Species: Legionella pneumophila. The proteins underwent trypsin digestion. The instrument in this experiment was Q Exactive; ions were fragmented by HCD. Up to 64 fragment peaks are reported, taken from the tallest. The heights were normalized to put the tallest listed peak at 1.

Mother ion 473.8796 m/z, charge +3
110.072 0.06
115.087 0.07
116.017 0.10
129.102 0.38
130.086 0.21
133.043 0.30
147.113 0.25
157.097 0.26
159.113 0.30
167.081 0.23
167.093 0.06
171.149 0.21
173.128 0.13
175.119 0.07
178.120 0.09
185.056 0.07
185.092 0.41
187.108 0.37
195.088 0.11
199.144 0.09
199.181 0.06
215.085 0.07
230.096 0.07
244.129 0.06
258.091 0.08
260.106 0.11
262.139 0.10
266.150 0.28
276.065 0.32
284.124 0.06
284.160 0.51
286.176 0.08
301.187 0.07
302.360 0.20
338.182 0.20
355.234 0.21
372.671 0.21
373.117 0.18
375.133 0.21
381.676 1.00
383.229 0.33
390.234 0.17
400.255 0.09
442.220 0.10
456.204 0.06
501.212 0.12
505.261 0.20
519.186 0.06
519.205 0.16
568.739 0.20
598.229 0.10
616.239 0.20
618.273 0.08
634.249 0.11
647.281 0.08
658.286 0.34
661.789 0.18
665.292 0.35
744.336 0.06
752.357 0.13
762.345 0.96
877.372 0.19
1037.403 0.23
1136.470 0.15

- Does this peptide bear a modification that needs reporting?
  Yes: carbamidomethylation on C5 and carbamidomethylation on C8.

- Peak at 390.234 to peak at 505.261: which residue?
  The spacing of 115.027 matches aspartate (D), whose residue mass is 115.027.

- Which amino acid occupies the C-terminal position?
  K = lysine.

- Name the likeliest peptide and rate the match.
  PSVVC(cam)DPC(cam)DKDK (99%)

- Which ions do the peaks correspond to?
  y1-H2O 129.102
y1-NH3 130.086
Imm-C(cam) 133.043
y1 147.113
a2 157.097
b2-H2O 167.081
int. VV-CO 171.149
b2 185.092
y3-NH3++ 187.108
int. VV 199.144
int. PC(cam)-CO 230.096
y2-H2O 244.129
int. PC(cam) 258.091
int. VC(cam) 260.106
y2 262.139
b3-H2O 266.150
int. C(cam)D 276.065
b3 284.160
int. SVV 286.176
a4 355.234
y6-H2O++ 372.671
int. C(cam)DP 373.117
int. VC(cam)D 375.133
y6++ 381.676
b4 383.229
y3 390.234
int. PC(cam)DK 501.212
y4 505.261
int. C(cam)DKD 519.186
y8++ 519.205
y9++ 568.739
int. PC(cam)DKD 616.239
y10++ 618.273
y5-H2O 647.281
b6 658.286
y11++ 661.789
y5 665.292
y6-H2O 744.336
y6 762.345
y7 877.372
y8 1037.403
y9 1136.470

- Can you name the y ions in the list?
  y1, y2, y3, y4, y5, y6, y7, y8, y9, y10 and y11.

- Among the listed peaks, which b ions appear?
  b2, b3, b4 and b6.

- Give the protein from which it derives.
  Penicillin-binding protein 1A (mrcA, A0A378K646), residues 611 to 622; the same sequence is also encoded elsewhere (other genes: 3).

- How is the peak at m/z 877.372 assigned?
  Ion y7 is the peak at m/z 877.372: the last 7 residues (DPCDKDK), charge 1+.